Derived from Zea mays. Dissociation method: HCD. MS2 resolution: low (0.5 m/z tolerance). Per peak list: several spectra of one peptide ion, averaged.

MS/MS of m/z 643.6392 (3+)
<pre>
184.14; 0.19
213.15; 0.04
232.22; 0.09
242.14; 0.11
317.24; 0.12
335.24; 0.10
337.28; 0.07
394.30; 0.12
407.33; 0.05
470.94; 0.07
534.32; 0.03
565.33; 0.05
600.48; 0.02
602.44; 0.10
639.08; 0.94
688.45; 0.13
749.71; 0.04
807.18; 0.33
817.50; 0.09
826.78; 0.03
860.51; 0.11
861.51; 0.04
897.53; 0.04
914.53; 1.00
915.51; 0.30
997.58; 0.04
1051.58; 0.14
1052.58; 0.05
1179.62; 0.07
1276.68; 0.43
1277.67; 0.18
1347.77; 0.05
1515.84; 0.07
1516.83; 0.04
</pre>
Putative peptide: QMGPPAAPGAHPENQEAAR - 99%
Modifications: none | Elemental formula: C80H125N27O27S | Theoretical neutral mass: 1927.8959 Da | Matched intensity: 86% | Stretches of unproven order: Q1-P4, P5-A6, G9-A10, N14-R19
Fragment ions:
mz,ion
232.22,a2
242.14,b2-H2O
317.24,y3 or b3
394.30,y11^3
565.33,b6-NH3
639.08,y12^2
688.45,y6
807.18,y16^2 or b16^2
817.50,y7
860.51,b10-H2O
897.53,y8-NH3
914.53,y8
915.51,y8 M+1
997.58,b11-H2O
1051.58,y9
1052.58,y9 M+1
1179.62,y11
1276.68,y12
1277.67,y12 M+1
1347.77,y13
1515.84,y15
1516.83,y15 M+1